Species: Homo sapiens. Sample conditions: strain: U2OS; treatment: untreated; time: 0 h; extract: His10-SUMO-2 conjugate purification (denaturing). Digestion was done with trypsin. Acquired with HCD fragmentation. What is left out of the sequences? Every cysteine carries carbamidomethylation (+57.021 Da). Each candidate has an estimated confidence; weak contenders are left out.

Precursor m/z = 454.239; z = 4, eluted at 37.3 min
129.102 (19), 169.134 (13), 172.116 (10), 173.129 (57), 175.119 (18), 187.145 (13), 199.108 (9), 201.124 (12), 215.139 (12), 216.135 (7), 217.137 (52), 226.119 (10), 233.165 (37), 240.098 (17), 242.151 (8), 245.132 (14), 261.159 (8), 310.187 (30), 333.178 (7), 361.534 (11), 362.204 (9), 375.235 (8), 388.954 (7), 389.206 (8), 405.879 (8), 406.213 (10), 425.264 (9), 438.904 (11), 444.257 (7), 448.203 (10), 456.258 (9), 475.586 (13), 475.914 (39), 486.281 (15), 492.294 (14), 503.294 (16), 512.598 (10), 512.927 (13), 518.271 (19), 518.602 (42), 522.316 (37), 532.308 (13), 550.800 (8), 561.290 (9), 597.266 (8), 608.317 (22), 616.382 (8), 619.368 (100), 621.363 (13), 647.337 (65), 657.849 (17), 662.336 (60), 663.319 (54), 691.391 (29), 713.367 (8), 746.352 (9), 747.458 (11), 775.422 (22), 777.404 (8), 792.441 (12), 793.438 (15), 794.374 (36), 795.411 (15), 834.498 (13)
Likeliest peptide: [+43.0058]-SLQQVDEHSKPPHLR - 99%
PTMs: carbamylation on the N-terminus
Chemical formula: C77H124N26O25
Monoisotopic mass: 1812.9231 Da
Explained intensity: 28%
Bond coverage: 10 of 14
Fragment assignments: 175.12 = y1 +R | 425.26 = y3 +HL | 522.32 = y4 +P | 619.37 = y5 +P | 310.19 = y5²⁺ | 747.46 = y6 +K | 834.50 = y7 +S | 486.28 = y8²⁺ +H | 550.80 = y9²⁺ +E | 608.32 = y10²⁺ +D | 405.88 = y10³⁺ | 657.85 = y11²⁺ +V | 438.90 = y11³⁺ | 713.37 = y12-NH3²⁺ | 777.40 = y13-NH3²⁺ | 226.12 = b2-H2O | 216.14 = a2 | 406.21 = y10³⁺ isotope